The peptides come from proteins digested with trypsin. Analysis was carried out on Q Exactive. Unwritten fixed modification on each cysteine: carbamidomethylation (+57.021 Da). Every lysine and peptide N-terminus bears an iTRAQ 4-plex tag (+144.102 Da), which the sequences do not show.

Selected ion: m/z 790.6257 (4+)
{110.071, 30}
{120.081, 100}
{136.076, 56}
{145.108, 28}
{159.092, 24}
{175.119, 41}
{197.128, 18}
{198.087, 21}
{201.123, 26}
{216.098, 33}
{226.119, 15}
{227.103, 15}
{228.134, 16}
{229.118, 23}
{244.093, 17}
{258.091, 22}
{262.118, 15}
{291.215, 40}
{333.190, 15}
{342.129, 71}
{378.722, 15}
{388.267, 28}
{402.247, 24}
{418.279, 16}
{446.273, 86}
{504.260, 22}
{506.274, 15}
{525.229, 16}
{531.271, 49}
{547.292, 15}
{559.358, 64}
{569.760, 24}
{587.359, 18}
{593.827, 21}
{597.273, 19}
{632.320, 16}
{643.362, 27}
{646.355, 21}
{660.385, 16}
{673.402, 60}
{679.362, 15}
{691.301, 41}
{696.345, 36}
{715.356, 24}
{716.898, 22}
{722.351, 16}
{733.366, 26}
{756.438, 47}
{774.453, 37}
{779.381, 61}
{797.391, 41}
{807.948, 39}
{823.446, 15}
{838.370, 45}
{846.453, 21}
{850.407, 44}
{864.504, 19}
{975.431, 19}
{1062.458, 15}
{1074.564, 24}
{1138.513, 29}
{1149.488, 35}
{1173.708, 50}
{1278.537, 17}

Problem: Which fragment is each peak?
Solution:
- y1 +R, 175.119
- y4 +PCV, 531.271
- y5 +C, 691.301
- y6 +F, 838.370
- y7 +H, 975.431
- y8 +S, 1062.458
- y9 +S, 1149.488
- y10 +E, 1278.537
- b2 +ST, 333.190
- b3 +L, 446.273
- b4 +I, 559.358
- b5 +N, 673.402
- b6 +T, 774.453
- b6-H2O, 756.438
- a3, 418.279
- immonium H, 110.071
- immonium F, 120.081
- cleaved tag, 145.108

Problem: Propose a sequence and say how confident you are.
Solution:
1. STLINTLFNTNFEELESSHFCPCVR (prob. 99%)

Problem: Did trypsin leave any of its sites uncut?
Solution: Zero missed sites.

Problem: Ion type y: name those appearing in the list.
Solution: y1, y4, y5, y6, y7, y8, y9 and y10.

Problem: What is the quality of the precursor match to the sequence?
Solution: The computed m/z is 790.6304; the error is therefore -5.9 ppm.

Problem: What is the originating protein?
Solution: Septin-10 (Septin10, Q8C650), residues 53 to 77.